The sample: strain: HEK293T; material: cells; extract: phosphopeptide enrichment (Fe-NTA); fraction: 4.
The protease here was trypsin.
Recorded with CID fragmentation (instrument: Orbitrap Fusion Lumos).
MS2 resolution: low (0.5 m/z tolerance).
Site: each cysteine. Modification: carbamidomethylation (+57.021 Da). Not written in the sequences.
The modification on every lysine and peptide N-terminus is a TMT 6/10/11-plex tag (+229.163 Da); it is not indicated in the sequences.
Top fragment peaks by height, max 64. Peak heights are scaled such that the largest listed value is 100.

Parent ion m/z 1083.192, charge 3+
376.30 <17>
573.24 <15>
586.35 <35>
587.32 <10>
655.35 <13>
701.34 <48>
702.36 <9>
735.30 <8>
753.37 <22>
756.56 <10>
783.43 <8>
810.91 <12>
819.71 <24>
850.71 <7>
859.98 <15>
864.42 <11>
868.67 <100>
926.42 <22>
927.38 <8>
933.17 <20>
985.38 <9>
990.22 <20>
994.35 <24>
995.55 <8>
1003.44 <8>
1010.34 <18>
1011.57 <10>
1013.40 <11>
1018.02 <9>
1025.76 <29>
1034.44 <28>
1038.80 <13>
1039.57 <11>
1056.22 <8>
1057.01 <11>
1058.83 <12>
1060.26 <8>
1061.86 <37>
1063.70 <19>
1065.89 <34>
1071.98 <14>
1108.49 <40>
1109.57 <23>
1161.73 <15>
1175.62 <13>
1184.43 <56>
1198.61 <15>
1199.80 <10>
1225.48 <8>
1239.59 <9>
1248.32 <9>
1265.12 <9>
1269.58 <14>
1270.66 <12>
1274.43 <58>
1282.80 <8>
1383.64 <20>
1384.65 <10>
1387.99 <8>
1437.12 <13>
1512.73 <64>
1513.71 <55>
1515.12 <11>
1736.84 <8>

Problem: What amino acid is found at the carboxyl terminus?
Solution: K = lysine.

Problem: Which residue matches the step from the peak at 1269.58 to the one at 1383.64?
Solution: Observed difference: 114.06. Matching residue: asparagine (N). Residue mass: 114.04.

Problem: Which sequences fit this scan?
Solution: NNDQPQSANANEPQDSTVNLQS(ph)PLK 0.99

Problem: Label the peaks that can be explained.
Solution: y1 at 376.30 | y3 at 586.35 | y4 at 753.37 | y7 at 1108.49 | y13++ at 868.67 | y14++ at 933.17 | y15++ at 990.22 | y16++ at 1025.76 | y19++ at 1161.73 | y21++ at 1274.43 | b3 at 573.24 | b4 at 701.34 | b6 at 926.42 | b7 at 1013.40 | b9 at 1198.61 | b10 at 1269.58 | b11 at 1383.64 | b12 at 1512.73 | b20++ at 1184.43 | b21++ at 1248.32 | b24++ at 1437.12 | y4-H2O at 735.30 | y5-H3PO4 at 783.43 | y5-NH3 at 864.42 | y12-H2O++ at 810.91 | y21-H2O++ at 1265.12 | b22-H3PO4++ at 1282.80 | b24-H3PO4++ at 1387.99 | y4-H3PO4 or y9++ at 655.35 | y13-H3PO4++ or y12++ at 819.71 | y3 isotope at 587.32 | b4 isotope at 702.36 | b6 isotope at 927.38 | y7 isotope at 1109.57 | b9 isotope at 1199.80 | b10 isotope at 1270.66 | b11 isotope at 1384.65 | b12 isotope at 1513.71

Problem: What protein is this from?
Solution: Zinc finger E-box-binding homeobox 1 (ZEB1, P37275), residues 658 to 682.